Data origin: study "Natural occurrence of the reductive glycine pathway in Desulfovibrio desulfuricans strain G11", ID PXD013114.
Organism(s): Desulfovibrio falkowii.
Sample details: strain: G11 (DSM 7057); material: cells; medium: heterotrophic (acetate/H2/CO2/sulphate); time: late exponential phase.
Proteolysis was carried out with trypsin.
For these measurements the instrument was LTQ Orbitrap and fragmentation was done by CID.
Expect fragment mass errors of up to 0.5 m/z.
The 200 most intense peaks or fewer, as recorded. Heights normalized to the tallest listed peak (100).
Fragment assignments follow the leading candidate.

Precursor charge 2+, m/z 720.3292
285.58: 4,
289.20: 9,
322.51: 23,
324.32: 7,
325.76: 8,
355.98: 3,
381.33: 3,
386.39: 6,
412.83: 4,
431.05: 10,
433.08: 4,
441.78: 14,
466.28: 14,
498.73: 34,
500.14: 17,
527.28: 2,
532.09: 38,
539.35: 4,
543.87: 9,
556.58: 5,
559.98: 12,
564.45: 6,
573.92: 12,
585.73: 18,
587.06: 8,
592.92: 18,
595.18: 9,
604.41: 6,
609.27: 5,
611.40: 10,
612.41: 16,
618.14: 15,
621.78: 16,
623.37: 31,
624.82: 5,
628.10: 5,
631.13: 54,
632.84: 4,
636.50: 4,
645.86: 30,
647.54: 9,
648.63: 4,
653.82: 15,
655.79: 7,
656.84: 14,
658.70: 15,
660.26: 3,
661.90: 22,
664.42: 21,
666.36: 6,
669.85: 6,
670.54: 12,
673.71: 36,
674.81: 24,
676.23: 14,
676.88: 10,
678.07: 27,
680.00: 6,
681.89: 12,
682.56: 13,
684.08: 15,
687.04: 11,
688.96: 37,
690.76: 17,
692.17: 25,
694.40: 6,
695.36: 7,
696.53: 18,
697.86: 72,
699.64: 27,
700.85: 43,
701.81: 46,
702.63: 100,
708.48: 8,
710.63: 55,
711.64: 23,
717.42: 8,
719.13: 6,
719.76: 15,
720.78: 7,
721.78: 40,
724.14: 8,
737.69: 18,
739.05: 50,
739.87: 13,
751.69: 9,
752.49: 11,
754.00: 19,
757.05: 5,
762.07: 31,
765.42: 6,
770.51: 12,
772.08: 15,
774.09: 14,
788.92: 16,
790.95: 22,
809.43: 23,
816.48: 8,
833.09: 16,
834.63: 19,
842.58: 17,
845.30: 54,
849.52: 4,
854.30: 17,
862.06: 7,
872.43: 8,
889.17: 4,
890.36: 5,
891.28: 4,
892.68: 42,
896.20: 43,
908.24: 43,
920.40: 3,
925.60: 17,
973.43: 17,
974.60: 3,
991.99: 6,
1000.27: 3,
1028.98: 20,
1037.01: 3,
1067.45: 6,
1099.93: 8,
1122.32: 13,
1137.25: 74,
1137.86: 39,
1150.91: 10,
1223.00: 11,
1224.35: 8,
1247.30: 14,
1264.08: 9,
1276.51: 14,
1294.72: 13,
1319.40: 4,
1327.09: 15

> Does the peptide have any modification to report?
Yes, report propionamide on C1.

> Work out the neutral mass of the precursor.
The neutral mass is 1438.644 Da, from (m/z − 1.00728) × 2.

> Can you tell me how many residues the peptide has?
It has 11 residues.

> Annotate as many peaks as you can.
532.09 y(4) | 631.13 y(5) | 845.30 y(7) | 1137.25 y(9) | 595.18 b(4) | 908.24 b(7) | 678.07 b(5)-H2O | 890.36 b(7)-H2O

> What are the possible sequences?
1. C[Propionamide]QYETLVENNR: 98%

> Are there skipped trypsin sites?
Zero.